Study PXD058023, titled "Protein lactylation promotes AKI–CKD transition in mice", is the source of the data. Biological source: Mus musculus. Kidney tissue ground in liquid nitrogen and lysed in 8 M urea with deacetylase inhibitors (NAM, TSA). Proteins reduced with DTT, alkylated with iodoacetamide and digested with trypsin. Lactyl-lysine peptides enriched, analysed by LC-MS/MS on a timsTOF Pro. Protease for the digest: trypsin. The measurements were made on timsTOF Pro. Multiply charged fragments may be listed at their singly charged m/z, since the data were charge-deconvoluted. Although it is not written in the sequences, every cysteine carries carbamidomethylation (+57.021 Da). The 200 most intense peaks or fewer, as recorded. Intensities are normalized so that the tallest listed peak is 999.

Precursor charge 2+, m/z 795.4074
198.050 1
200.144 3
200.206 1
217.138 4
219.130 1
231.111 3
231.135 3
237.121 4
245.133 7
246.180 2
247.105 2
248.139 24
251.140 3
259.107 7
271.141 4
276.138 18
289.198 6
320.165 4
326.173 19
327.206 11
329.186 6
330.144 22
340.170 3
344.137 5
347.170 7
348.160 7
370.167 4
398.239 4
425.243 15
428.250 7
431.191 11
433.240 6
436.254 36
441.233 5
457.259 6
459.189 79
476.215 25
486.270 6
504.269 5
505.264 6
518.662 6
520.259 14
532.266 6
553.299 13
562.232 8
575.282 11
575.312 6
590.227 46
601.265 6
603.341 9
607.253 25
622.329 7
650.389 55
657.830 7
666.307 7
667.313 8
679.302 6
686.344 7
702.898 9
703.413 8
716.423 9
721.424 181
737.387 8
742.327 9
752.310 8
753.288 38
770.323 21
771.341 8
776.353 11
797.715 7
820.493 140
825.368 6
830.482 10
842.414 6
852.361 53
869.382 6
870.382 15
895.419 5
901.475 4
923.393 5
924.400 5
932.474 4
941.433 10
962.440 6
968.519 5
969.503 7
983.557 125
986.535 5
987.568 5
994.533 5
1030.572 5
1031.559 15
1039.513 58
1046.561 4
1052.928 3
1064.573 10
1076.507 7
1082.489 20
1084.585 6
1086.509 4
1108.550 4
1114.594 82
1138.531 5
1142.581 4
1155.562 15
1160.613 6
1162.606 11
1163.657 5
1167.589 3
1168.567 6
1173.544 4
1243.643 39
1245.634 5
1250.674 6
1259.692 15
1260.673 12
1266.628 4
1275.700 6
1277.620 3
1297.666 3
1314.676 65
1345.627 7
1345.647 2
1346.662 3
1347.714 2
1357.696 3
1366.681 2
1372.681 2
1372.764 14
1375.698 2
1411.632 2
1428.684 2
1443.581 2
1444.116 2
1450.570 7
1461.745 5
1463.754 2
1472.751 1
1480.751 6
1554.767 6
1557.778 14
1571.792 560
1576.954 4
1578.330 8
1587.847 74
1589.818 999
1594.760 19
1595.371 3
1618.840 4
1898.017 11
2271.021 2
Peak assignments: 248.139 (a2) | 259.107 (b2-NH3) | 276.138 (b2) | 330.144 (b3-NH3) | 347.170 (b3) | 436.254 (y4) | 459.189 (b4-NH3) | 476.215 (b4) | 590.227 (b5-NH3) | 607.253 (b5) | 622.329 (y10++) | 650.389 (y5) | 721.424 (y6) | 742.327 (a6) | 752.310 (b6-H2O) | 753.288 (b6-NH3) | 770.323 (b6) | 820.493 (y7) | 852.361 (b7-NH3) | 869.382 (b7) | 923.393 (b8-NH3) | 924.400 (b8-NH3 M+1) | 983.557 (y8) | 1114.594 (y9) | 1243.643 (y10) | 1297.666 (y11-NH3) | 1314.676 (y11) | 1372.681 (b11) | 1461.745 (y12)
Match: QFAEMYVAK[hydroxyisobutyryl]FAAK
Estimated probability: 90%
Next best: none in contention
Mods: hydroxyisobutyrylation on K9; Chemical formula: C75H112N16O20S; Mass error: +2.7 ppm; Backbone bonds with an ion: 10 of 12; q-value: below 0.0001; Observed mass: 1588.800 Da; Order not fixed by the main ion series: F10-A11, A12-K13